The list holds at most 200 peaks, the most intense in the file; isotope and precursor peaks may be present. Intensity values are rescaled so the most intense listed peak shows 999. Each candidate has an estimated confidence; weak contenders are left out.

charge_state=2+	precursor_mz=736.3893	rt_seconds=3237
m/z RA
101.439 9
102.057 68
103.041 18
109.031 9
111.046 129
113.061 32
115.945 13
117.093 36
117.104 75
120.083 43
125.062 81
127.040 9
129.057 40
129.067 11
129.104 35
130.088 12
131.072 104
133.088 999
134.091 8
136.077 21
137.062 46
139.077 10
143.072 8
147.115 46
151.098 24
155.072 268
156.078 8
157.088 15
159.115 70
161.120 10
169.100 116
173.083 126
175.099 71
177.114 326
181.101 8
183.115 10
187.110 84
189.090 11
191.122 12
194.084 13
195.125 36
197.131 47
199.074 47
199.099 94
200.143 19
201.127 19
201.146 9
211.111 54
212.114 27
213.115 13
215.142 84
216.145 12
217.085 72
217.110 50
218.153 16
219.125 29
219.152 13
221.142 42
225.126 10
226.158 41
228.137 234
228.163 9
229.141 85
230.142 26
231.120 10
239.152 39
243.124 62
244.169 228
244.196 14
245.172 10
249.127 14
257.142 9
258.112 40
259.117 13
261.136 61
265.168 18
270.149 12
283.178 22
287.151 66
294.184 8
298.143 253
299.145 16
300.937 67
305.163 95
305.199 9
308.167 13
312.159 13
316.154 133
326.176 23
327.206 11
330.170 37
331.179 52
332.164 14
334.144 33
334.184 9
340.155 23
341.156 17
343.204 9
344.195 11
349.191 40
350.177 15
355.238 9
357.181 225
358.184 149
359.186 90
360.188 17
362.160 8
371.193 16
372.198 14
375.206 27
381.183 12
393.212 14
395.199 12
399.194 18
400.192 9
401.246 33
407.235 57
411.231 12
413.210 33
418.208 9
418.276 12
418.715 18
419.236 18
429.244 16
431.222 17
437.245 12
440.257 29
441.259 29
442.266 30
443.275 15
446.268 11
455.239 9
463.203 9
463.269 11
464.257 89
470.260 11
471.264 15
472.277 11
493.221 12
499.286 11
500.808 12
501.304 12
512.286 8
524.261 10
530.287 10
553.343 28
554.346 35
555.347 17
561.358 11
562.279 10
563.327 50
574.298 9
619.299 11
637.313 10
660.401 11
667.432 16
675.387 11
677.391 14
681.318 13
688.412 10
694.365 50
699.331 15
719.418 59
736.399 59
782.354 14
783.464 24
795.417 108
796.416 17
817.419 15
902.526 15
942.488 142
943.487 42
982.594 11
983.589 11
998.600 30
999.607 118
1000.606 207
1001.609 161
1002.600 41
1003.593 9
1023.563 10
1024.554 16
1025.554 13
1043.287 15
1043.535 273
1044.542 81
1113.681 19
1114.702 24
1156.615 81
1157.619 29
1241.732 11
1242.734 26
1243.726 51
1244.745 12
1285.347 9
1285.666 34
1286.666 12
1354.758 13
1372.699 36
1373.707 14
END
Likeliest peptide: VSEITFTMVGYPK (almost certain)
Modified residues: none | Formula: C68H106N14O20S | Precursor mass error: +14.4 ppm | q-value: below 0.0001 | Observed mass: 1470.764 Da
Interpreted peaks: 147.115 -> y1, 244.169 -> y2, 407.235 -> y3, 464.257 -> y4, 563.327 -> y5, 694.365 -> y6, 795.417 -> y7, 942.488 -> y8, 1043.535 -> y9, 1156.615 -> y10, 1285.666 -> y11, 1372.699 -> y12, 187.110 -> b2, 316.154 -> b3, 429.244 -> b4, 530.287 -> b5, 129.104 -> y1-H2O, 130.088 -> y1-NH3, 226.158 -> y2-H2O, 169.100 -> b2-H2O, 298.143 -> b3-H2O, 411.231 -> b4-H2O, 159.115 -> a2, 401.246 -> a4, 312.159 -> int. SEI-H2O, 330.170 -> int. SEI, 332.164 -> int. TFT-H2O, 350.177 -> int. TFT, 431.222 -> int. SEIT, 102.057 -> Imm-E, 120.083 -> Imm-F, 136.077 -> Imm-Y, 245.172 -> y2 iso1, 299.145 -> b3-H2O iso1, 796.416 -> y7 iso1, 943.487 -> y8 iso1, 1044.542 -> y9 iso1, 1157.619 -> y10 iso1, 1286.666 -> y11 iso1, 1373.707 -> y12 iso1

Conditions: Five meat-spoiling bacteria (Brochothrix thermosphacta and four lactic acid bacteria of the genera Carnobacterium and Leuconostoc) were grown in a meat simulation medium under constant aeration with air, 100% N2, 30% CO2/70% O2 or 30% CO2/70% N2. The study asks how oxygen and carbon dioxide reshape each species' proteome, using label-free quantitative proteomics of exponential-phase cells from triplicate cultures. Conditions of this sample: material: bacterial cells; medium: meat simulation medium; time: exponential growth phase. Proteolytic enzyme: trypsin. Instrument: Q Exactive HF-X; fragmentation: HCD.